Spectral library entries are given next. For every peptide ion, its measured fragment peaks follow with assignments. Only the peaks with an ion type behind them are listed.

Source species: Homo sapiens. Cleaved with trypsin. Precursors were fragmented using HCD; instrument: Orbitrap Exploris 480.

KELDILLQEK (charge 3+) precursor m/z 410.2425
129.102	48	y1-H2O
130.086	12	y1-NH3
147.113	22	y1
240.134	21	b2-H2O
242.150	27	int LQ
258.109	13	int QE
258.145	51	b2
276.155	36	y2
353.218	12	b3-H2O
358.160	8	int ELD
371.193	12	int LQE
371.229	26	b3
386.204	36	y3-H2O
387.187	46	y3-NH3
404.214	23	y3
468.245	17	b4-H2O
486.256	76	b4
517.298	100	y4
571.345	18	a5
581.329	10	b5-H2O
599.340	72	b5
630.381	28	y5
684.432	4	a6
712.425	11	b6
Est. probability: 0.99

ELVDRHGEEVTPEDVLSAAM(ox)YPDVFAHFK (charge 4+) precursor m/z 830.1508
120.081	10	F immonium
129.102	15	y1-H2O
136.076	58	Y immonium
213.087	9	int PD
215.139	16	a2
243.134	9	b2
342.130	31	int PED
431.240	16	y3
441.198	14	int PEDV
480.750	25	y8++
502.277	12	y4
524.245	15	b9-H2O++
533.252	31	b9++
582.786	19	b10++
624.305	29	b11-H2O++
633.310	25	b11++
649.347	13	y5
667.319	13	int PDVFAH
746.356	9	b13++
748.416	18	y6
794.867	21	b14-H2O++
803.871	98	b14++
853.405	51	b15++
909.946	17	b16++
944.458	30	b17-H2O++
960.494	100	y8
1024.501	18	b19++
1065.496	9	b9
1098.021	12	b20++
1123.557	30	y9
1164.564	14	b10
1247.601	14	b11-H2O
1265.613	26	b11
1270.594	16	y10
1341.628	11	y11
1499.700	10	y13
Est. probability: 0.99

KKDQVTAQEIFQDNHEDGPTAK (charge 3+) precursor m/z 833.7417
120.081	46	F immonium
129.102	100	b2++
130.086	39	y1-NH3
147.113	40	y1
218.150	24	y2
257.198	20	b2
430.194	22	int TAQE
473.272	98	y5
484.724	38	y9++
514.773	35	b9++
588.301	29	y6
597.753	22	y11-NH3++
599.350	24	b5
606.269	18	y11++
679.804	37	y12++
717.344	45	y7
791.046	18	y21+++
791.380	40	y21+++ iso1
828.068	37	parent-NH3+++
854.397	24	y8
950.938	35	y17++
968.443	28	y9
1028.539	39	b9
1033.968	21	b18-NH3++
1042.485	21	b18++
1083.471	45	y10
1122.008	29	y20++
1141.620	25	b10
1194.507	21	y11-NH3
1211.527	41	y11
1288.683	20	b11
1358.599	53	y12
Est. probability: 0.99